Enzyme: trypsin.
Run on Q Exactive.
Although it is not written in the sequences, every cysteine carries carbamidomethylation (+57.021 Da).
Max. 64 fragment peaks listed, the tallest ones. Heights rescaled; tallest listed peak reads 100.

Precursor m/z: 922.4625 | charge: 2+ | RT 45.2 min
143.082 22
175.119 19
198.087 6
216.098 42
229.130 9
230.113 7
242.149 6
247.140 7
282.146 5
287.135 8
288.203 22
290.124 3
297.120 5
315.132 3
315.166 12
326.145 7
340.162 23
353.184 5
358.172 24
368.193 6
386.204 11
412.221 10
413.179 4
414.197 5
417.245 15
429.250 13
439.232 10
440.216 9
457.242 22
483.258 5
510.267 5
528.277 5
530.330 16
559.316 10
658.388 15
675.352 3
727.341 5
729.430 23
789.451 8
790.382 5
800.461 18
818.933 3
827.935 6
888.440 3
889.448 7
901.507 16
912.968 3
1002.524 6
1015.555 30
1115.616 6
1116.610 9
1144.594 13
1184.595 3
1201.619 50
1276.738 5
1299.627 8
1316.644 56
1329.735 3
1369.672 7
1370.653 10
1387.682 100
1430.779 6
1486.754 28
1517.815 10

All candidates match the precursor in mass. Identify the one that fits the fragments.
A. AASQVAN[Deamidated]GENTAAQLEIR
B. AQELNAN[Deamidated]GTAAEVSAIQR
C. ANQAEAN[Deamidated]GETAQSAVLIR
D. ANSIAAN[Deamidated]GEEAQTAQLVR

Candidate A: AASQVAN[Deamidated]GENTAAQLEIR. b and y ions matched to peaks: 19 for A, 1 for B, 2 for C and 9 for D.

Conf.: 99%
Fragment assignments: 1387.682 (y13), 1316.644 (y12), 1201.619 (y11), 216.098 (internal SQ), 1015.555 (y9), 1486.754 (y14), 358.172 (b4), 729.430 (y6), 340.162 (b4-18), 457.242 (b5), 288.203 (y2), 143.082 (b2), 175.119 (y1), 800.461 (y7), 901.507 (y8), 530.330 (y4), 417.245 (y3), 658.388 (y5), 1144.594 (y10), 315.166 (internal SQV), 386.204 (internal ASQV), 439.232 (b5-18), 1370.653 (y13-17), 440.216 (b5-17), 1299.627 (y12-17), 287.135 (internal ASQ), 230.113 (b3), 1369.672 (y13-18), 242.149 (internal QL), 198.087 (internal SQ-18), 414.197 (internal QVAN[Deamidated]), 528.277 (b6), 510.267 (b6-18), 1184.595 (y11-17)